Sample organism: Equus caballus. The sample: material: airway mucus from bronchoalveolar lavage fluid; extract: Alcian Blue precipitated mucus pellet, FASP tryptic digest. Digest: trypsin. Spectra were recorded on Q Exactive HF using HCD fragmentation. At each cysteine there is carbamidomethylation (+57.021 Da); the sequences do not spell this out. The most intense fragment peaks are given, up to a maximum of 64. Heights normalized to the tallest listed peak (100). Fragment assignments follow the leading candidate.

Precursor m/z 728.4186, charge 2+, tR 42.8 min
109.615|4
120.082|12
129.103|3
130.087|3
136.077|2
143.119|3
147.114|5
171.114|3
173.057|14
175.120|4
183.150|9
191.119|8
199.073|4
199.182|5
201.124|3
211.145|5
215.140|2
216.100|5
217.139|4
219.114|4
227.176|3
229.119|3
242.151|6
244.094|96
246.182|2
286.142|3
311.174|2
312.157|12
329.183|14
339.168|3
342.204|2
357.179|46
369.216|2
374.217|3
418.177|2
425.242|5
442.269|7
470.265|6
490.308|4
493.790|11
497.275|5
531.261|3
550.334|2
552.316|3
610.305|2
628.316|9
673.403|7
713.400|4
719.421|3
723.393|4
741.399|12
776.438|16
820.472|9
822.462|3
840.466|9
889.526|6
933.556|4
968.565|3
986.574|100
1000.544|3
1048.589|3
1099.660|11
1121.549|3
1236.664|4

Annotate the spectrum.
y1 (147.11), y2 (246.18), y4 (490.31), y6 (719.42), y7 (776.44), y8 (889.53), y9 (986.57), y9^2 (493.79), y10 (1099.66), y10^2 (550.33), b2 (173.06), b3 (244.09), b4 (357.18), b5 (470.27), y1-H2O (129.10), y1-NH3 (130.09), y9-H2O (968.57), b4-H2O (339.17), a3 (216.10), a4 (329.18), a5 (442.27), int. IG-CO (143.12), int. IG (171.11), int. LP-CO (183.15), int. LL-CO (199.18), int. LP (211.15), int. LL (227.18), int. GAL (242.15), int. PIGT (369.22), int. GTQM (418.18), int. PIGTQ (497.28), int. PIGTQM (628.32)

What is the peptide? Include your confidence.
- DGALLPIGTQMLVK 0.99

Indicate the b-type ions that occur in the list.
b2, b3, b4 and b5.

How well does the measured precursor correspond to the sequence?
A theoretical m/z of 728.4156 puts the error at +4.1 ppm.

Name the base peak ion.
The signal at m/z 986.574 corresponds to y9, namely the last 9 residues (PIGTQMLVK), charge 1+.

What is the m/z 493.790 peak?
At m/z 493.790: y9^2, corresponding to the last 9 residues (PIGTQMLVK), charge 2+.